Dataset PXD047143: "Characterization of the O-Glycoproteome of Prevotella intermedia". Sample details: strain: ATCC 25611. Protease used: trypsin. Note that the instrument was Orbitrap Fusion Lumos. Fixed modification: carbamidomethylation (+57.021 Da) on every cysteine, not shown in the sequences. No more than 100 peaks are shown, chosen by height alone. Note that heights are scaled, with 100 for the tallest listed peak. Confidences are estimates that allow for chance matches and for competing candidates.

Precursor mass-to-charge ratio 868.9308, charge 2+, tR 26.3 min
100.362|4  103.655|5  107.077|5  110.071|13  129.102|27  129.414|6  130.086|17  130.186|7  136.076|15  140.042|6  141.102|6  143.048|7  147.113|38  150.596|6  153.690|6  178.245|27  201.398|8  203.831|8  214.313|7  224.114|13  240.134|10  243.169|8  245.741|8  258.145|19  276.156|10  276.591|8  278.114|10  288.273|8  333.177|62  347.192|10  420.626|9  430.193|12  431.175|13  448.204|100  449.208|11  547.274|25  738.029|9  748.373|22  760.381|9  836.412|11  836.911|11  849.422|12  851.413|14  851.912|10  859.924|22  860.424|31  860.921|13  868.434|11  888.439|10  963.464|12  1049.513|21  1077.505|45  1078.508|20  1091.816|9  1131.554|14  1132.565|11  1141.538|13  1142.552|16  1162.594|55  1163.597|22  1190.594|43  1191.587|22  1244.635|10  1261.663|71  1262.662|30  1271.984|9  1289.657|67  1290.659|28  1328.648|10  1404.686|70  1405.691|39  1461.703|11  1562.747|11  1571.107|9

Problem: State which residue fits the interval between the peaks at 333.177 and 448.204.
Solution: The spacing comes out at 115.027. That corresponds to serine (S) with formylation, residue mass 115.027.

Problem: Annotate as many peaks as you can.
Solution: 147.11 is y1 +K | 276.16 is y2 +E | 333.18 is y3 +G | 448.20 is y4 +S[+27.9949] | 547.27 is y5 +V | 888.44 is y9 | 748.37 is b6 | 849.42 is b7 +T | 963.46 is b9 +GG | 1077.51 is b10 +N | 1190.59 is b11 +I | 1289.66 is b12 +V | 1404.69 is b13 +S[+27.9949] | 1461.70 is b14 +G | 129.10 is y1-H2O | 130.09 is y1-NH3 | 258.15 is y2-H2O | 430.19 is y4-H2O | 431.18 is y4-NH3 | 1562.75 is y15-H2O | 1049.51 is a10 | 1162.59 is a11 | 1261.66 is a12 | 859.92 is prec-H2O++ | 860.42 is prec-NH3++ | 278.11 is internal YN | 136.08 is Imm-Y | 449.21 is y4 isotope | 860.92 is prec-NH3++ isotope | 1078.51 is b10 isotope | 1163.60 is a11 isotope | 1191.59 is b11 isotope | 1262.66 is a12 isotope | 1290.66 is b12 isotope | 1405.69 is b13 isotope

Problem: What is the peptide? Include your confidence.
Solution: {"RSYNLNTGGNIVS[+27.9949]GEK": "90%"}

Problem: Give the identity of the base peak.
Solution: m/z: 448.204 | Ion: y4 | Description: the last 4 residues (SGEK), charge 1+